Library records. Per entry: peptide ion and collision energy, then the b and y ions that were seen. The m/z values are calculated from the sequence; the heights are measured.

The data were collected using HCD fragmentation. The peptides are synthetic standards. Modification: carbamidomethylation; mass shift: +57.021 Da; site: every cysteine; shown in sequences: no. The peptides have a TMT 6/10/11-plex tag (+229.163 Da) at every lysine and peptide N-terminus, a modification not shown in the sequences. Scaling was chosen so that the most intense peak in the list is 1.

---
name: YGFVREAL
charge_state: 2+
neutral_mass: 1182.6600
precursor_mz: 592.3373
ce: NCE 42
mz: [132.102, 203.139, 393.234, 426.750, 450.255, 488.283, 491.271, 587.351, 597.323, 696.392, 734.420, 791.441]
abundance: [0.27, 0.12, 0.18, 0.34, 0.34, 0.07, 0.11, 0.05, 1.00, 0.34, 0.03, 0.24]
ann: ["y1", "y2", "b1", "b5++", "b2", "y4", "b6++", "y5", "b3", "b4", "y6", "y7"]

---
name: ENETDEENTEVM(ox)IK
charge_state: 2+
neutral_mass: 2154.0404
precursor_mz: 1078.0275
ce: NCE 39
mz: [359.213, 376.276, 473.256, 489.360, 602.298, 636.395, 703.346, 735.464, 818.373, 947.416, 1076.458, 1190.501, 1291.549, 1420.591, 1519.660, 1666.695]
abundance: [0.49, 1.00, 0.32, 0.39, 0.47, 0.11, 0.26, 0.03, 0.93, 0.32, 0.28, 0.15, 0.08, 0.13, 0.07, 0.03]
ann: ["b1", "y1", "b2", "y2", "b3", "y3", "b4", "y4", "b5", "b6", "b7", "b8", "b9", "b10", "b11", "b12"]

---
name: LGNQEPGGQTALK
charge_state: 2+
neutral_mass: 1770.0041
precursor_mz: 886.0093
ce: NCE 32
mz: [343.254, 376.276, 400.276, 489.360, 500.803, 514.319, 560.397, 642.377, 661.445, 771.420, 846.525, 868.473, 903.546, 982.516, 1000.599, 1110.574, 1129.641, 1211.622, 1282.659, 1395.743, 1428.764]
abundance: [0.32, 0.64, 0.14, 0.27, 0.05, 0.23, 0.18, 0.32, 0.18, 1.00, 0.09, 0.05, 0.05, 0.05, 0.86, 0.09, 0.09, 0.05, 0.09, 0.09, 0.09]
ann: ["b1", "y1", "b2", "y2", "y8++", "b3", "y3", "b4", "y4", "b5", "y6", "b6", "y7", "b8", "y8", "b9", "y9", "b10", "b11", "b12", "y12"]

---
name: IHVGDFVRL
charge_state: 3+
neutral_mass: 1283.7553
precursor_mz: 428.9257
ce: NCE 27
mz: [240.660, 267.674, 288.203, 290.194, 318.705, 343.254, 376.219, 387.271, 403.232, 449.753, 471.761, 480.313, 534.340, 649.367, 706.388, 805.457]
abundance: [0.40, 0.01, 0.02, 0.10, 0.09, 0.21, 0.15, 0.06, 0.05, 0.03, 0.02, 1.00, 0.18, 0.18, 0.80, 0.10]
ann: ["b2++", "y4++", "y2", "b3++", "b4++", "b1", "b5++", "y3", "y7++", "b6++", "y8++", "b2", "y4", "y5", "y6", "y7"]

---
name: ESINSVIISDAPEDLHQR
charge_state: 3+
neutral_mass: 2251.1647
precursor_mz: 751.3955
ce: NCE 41
mz: [175.119, 303.178, 359.213, 440.236, 446.245, 447.725, 553.320, 559.329, 668.347, 673.372, 760.404, 797.390, 859.472, 894.443, 965.480, 972.556, 1080.507, 1167.539, 1280.623]
abundance: [0.20, 0.11, 0.13, 0.11, 0.25, 0.08, 0.57, 0.35, 0.19, 0.50, 1.00, 0.08, 0.63, 0.39, 0.32, 0.18, 0.07, 0.15, 0.06]
ann: ["y1", "y2", "b1", "y3", "b2", "y7++", "y4", "b3", "y5", "b4", "b5", "y6", "b6", "y7", "y8", "b7", "y9", "y10", "y11"]